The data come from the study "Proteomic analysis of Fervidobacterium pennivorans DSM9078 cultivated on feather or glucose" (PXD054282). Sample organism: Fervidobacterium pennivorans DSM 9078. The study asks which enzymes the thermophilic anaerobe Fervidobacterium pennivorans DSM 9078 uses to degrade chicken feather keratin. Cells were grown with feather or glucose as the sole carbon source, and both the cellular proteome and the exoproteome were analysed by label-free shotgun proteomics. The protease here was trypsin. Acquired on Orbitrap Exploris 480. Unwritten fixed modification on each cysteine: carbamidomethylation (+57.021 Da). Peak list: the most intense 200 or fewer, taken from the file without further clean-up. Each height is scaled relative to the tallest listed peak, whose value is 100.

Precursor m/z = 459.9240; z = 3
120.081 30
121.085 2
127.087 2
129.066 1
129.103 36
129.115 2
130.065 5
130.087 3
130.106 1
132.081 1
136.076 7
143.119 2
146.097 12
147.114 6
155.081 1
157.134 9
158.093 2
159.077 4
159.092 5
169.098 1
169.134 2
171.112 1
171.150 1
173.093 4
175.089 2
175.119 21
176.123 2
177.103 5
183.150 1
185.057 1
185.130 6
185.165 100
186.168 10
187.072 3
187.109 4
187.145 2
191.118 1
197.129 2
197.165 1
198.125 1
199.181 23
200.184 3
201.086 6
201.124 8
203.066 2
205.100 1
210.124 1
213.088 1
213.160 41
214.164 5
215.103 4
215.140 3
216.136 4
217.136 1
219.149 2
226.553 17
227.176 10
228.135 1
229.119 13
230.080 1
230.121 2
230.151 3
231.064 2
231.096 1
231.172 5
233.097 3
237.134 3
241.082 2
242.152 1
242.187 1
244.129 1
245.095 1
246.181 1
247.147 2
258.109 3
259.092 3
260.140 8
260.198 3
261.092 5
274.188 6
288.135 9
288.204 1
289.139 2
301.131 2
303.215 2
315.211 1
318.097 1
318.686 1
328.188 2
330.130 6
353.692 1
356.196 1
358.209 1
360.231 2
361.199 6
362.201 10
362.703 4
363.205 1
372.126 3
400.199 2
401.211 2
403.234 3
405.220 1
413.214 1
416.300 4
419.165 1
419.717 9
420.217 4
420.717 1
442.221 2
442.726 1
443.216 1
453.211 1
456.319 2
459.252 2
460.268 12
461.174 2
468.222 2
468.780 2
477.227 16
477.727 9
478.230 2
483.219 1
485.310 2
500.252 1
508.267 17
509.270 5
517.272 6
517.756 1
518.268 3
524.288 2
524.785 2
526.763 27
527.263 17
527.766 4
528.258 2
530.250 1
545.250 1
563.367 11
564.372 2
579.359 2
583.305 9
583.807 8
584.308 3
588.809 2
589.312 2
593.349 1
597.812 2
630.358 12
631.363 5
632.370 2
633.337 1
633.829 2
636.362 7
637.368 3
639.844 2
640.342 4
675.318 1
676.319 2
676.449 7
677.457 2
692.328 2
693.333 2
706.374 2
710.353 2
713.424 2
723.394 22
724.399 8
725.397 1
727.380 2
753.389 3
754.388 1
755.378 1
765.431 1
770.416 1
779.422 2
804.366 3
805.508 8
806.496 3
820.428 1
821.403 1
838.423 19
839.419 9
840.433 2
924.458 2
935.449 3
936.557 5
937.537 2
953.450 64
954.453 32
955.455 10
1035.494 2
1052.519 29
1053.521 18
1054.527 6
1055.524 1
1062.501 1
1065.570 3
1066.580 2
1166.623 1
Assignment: VLIVDDSKFWR - 0.99
Modifications: none | Elemental formula: C65H100N16O17 | Theoretical neutral mass: 1376.7452 Da | Error: +3.6 ppm | Backbone bonds with an ion: 10 of 10 | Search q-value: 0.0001 | From protein: Diguanylate cyclase (GGDEF) domain-containing protein (Ferpe_0872, H9UBU3) | Location: 5-15 | Precursor neutral mass: 1376.750 Da
Peak assignments: y1 at 175.12, y2 at 361.20, y3 at 508.27, y4 at 636.36, y4^2 at 318.69, y5 at 723.39, y5^2 at 362.20, y6 at 838.42, y6^2 at 419.72, y7 at 953.45, y7^2 at 477.23, y8 at 1052.52, y8^2 at 526.76, y9^2 at 583.31, y10^2 at 639.84, b2 at 213.16, y1-17 at 158.09, y5-17 at 706.37, y6-17 at 821.40, y7-18^2 at 468.22, y8-17 at 1035.49, y8-18^2 at 517.76, a2 at 185.17, int DS-18 at 185.06, int VD-28 at 187.11, int SK-18 at 198.13, int LI-28 at 199.18, int DS at 203.07, int VD at 215.10, int SK at 216.14, int LI at 227.18, int DD at 231.06, int DDS at 318.10, int IVD at 328.19, int VDD at 330.13, int SKF at 363.21, int DSKF at 478.23, F immonium at 120.08, R immonium at 129.12, W immonium at 159.09, F immonium+i at 121.09, y1+i at 176.12, a2+i at 186.17, int LI-28+i at 200.18, b2+i at 214.16, y5^2+i at 362.70, y6^2+i at 420.22, y6^2+2i at 420.72, y7^2+i at 477.73, y3+i at 509.27, y8^2+i at 527.26, y8^2+2i at 527.77, y9^2+i at 583.81, y9^2+2i at 584.31, y4+i at 637.37, y5+i at 724.40, y5+2i at 725.40, y6+i at 839.42, y7+i at 954.45, y7+2i at 955.46, y8+i at 1053.52, y8+2i at 1054.53, y8+3i at 1055.52
Likely co-fragmented peptide: LAEEMEIFLKR/3 at m/z 460.25, with b2 at 185.13, y2 at 303.22, y3 at 416.30, b4 at 443.22, y4 at 563.37, y5 at 676.45